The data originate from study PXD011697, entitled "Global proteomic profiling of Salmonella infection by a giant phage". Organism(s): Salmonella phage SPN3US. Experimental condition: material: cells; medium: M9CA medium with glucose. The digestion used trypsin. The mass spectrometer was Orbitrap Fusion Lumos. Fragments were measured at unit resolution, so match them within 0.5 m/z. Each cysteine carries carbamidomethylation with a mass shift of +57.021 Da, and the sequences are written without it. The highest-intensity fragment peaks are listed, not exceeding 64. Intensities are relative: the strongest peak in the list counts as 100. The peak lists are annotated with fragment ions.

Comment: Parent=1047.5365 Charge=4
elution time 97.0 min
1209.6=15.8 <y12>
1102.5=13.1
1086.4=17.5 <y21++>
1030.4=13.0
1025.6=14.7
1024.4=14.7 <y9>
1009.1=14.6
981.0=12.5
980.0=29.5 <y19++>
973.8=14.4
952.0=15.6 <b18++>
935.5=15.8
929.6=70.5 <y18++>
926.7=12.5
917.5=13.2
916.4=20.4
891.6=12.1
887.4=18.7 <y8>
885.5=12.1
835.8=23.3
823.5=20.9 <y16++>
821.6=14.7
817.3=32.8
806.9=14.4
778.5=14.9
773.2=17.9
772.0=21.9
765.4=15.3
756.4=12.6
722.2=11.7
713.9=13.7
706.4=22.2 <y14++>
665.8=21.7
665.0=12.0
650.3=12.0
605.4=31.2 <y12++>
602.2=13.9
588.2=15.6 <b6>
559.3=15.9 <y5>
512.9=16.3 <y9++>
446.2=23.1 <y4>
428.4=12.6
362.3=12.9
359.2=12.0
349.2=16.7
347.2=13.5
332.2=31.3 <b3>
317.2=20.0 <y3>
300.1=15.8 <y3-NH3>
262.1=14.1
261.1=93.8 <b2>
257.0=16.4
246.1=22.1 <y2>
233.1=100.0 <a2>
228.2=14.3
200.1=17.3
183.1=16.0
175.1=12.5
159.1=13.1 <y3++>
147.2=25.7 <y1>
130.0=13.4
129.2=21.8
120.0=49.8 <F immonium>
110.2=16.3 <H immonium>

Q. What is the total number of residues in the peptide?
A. The peptide is 40 residues long.

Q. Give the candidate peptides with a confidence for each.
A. LFAQGATLDLTHPHVMGILNVTPDSFSDGGAHNTLIEAVK (prob. 99%)

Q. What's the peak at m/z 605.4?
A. That peak, m/z 605.4, is y12++: the last 12 residues (GGAHNTLIEAVK), charge 2+.